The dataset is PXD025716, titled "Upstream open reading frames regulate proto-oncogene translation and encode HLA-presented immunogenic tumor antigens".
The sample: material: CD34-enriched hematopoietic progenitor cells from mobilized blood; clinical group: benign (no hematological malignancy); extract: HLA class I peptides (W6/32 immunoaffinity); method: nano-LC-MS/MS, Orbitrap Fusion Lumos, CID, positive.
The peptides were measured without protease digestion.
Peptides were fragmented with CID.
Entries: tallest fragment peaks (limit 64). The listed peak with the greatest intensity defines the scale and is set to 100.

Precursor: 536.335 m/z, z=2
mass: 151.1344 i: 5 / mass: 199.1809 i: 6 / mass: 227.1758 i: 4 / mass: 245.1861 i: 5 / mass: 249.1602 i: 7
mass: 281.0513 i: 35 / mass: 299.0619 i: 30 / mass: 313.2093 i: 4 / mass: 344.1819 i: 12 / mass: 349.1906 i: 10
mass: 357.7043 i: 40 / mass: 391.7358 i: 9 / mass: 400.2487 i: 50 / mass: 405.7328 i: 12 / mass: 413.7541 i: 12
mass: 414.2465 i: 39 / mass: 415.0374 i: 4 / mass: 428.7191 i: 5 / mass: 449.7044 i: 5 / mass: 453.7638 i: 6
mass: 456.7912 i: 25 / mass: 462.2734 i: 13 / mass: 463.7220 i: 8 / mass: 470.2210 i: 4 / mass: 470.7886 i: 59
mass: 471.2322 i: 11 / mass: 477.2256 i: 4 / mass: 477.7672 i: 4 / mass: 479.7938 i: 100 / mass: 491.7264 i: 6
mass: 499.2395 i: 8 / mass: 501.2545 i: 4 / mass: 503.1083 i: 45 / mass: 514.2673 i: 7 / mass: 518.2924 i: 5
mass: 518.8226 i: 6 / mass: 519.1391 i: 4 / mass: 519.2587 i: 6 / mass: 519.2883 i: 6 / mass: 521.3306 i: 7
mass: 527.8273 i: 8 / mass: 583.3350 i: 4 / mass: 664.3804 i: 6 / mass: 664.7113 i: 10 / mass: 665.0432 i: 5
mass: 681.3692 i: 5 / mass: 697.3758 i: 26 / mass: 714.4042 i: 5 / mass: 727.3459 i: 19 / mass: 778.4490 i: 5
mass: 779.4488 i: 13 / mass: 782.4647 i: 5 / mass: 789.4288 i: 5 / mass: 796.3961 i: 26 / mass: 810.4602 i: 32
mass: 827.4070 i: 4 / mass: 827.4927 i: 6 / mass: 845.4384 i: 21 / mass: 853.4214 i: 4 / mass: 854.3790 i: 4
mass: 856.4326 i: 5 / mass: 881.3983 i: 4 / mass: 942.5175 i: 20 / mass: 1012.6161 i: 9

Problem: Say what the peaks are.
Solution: b8++ = 470.7886 | b6++ = 357.7043 | b7++ = 414.2465 | b7-NH3+ = 810.4602 | b6-NH3+ = 697.3758 | b8-NH3++ = 462.2734 | b7-NH3++ = 405.7328 | b6-NH3++ = 349.1906 | p-NH3++ = 527.8273 | b7+ = 827.4927 | y2+ = 245.1861 | b6+ = 714.4042 | b2+ = 313.2093 | y2-H2O+ = 227.1758 | b5-NH3+ = 583.3350

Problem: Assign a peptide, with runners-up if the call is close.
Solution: RRSSINILL, secure, 99%

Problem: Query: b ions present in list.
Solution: b2, b6, b7 and b8.

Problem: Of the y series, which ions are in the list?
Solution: y2.

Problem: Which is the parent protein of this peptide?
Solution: Ral GTPase-activating protein subunit beta (RALGAPB, Q86X10), residues 611 to 619.

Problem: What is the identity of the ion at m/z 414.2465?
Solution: m/z 414.2465 = b7++; the first 7 residues (RRSSINI), charge 2+.